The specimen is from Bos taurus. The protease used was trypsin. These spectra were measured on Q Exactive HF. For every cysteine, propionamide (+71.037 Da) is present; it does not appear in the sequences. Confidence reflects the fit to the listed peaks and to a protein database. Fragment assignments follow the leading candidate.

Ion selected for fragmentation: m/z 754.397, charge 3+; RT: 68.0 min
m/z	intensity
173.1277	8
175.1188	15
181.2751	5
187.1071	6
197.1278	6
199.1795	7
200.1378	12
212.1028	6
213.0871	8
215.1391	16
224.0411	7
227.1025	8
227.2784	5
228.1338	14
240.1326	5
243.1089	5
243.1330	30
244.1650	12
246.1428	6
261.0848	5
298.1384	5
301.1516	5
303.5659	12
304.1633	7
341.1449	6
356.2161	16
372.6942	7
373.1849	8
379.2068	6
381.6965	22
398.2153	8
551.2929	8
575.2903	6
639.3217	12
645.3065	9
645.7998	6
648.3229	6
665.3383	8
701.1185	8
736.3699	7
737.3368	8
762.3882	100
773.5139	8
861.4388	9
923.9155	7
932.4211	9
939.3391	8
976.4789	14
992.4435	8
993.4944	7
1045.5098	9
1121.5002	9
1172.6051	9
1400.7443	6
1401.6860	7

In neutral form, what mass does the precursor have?
2260.169 Da [(m/z − 1.00728) × 3].

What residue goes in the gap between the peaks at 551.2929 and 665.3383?
With a residue mass of 114.0429, asparagine (N) matches the gap of 114.0454.

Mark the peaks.
y1 175.1188, internal VP 197.1278, internal PN 212.1028, internal DP 213.0871, a2 215.1391, b2 243.1330, b3 356.2161, y7-H2O++ 372.6942, y7-NH3++ 373.1849, y3 379.2068, y7++ 381.6965, y5 551.2929, y6 665.3383, y7 762.3882, y9 976.4789, b10 1172.6051, b12 1400.7443

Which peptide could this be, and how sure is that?
IELLEKDPYALDVPNTAFGR
Confidence: 0.99
Other possibilities: none close

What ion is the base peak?
m/z 762.3882 = y7; the last 7 residues (PNTAFGR), charge 1+.

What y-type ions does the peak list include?
y1, y3, y5, y6, y7 and y9.

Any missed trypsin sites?
The number of missed sites is 1: after K6.

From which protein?
Melanoma inhibitory activity protein 2 (MIA2, A0A3Q1LM15), residues 1109 to 1128; the same sequence is also encoded elsewhere (other genes: 1).